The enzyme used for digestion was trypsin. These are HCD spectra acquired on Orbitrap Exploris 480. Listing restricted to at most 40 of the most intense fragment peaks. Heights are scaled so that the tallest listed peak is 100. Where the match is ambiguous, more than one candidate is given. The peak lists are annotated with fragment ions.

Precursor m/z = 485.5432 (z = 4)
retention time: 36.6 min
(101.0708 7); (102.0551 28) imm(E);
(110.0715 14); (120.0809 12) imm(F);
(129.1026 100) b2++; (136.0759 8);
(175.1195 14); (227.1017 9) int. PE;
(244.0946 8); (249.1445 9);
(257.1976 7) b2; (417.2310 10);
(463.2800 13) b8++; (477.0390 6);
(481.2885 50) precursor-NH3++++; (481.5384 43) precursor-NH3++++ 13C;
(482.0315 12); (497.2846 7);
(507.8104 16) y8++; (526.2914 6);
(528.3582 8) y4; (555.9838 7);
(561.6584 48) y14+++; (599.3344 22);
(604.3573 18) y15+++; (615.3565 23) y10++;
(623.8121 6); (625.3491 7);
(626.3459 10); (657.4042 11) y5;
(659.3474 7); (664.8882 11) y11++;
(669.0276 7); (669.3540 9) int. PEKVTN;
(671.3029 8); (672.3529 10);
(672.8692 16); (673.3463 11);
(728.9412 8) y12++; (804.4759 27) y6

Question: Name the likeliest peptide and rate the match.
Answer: KKPEKVTNPLFEKRPK [99%]

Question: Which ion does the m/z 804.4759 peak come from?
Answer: mz=804.4759; ion=y6; description=the last 6 residues (FEKRPK), charge 1+

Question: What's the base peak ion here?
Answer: Peak at m/z 129.1026, assigned b2++: the first 2 residues (KK), charge 2+.

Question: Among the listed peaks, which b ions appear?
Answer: b2 and b8.